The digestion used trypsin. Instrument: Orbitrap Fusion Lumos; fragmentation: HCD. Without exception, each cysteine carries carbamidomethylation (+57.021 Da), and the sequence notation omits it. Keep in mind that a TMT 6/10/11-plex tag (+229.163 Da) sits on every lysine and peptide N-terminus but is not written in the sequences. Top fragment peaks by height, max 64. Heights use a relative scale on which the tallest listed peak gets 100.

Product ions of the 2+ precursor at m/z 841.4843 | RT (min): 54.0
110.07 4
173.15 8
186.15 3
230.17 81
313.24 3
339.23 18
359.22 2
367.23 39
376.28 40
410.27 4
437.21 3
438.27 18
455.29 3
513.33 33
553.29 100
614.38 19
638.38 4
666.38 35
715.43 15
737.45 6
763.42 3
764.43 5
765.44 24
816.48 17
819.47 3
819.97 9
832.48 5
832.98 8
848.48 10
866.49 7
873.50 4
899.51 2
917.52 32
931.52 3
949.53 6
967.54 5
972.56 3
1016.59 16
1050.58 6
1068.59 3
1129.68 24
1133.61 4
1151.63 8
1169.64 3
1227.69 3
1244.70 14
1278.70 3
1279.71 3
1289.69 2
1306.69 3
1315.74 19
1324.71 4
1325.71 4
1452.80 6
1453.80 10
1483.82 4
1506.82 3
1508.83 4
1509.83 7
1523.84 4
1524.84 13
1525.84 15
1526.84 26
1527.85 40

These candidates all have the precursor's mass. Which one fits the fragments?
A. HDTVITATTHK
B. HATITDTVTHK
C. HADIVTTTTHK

Result: C, HADIVTTTTHK.

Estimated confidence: firm, 99%
Ion assignments:
m/z 553.29: b(3)
m/z 230.17: intact tag
m/z 376.28: y(1)
m/z 367.23: b(1)
m/z 666.38: b(4)
m/z 513.33: y(2)
m/z 917.52: y(6)
m/z 765.44: b(5)
m/z 1129.68: y(8)
m/z 1315.74: y(10)
m/z 614.38: y(3)
m/z 339.23: a(1)
m/z 438.27: b(2)
m/z 816.48: y(5)
m/z 1016.59: y(7)
m/z 715.43: y(4)
m/z 1244.70: y(9)
m/z 848.48: b(6)-H2O
m/z 1151.63: b(9)-H2O
m/z 832.98: p-H2O(2+) isotope
m/z 866.49: b(6)
m/z 949.53: b(7)-H2O
m/z 1050.58: b(8)-H2O
m/z 737.45: a(5)
m/z 832.48: p-H2O(2+)
m/z 967.54: b(7)
m/z 638.38: a(4)
m/z 410.27: a(2)
m/z 110.07: immonium H
m/z 1279.71: a(10) isotope
m/z 1306.69: b(10)
m/z 1169.64: b(9)
m/z 1068.59: b(8)
m/z 1278.70: a(10)
m/z 899.51: y(6)-H2O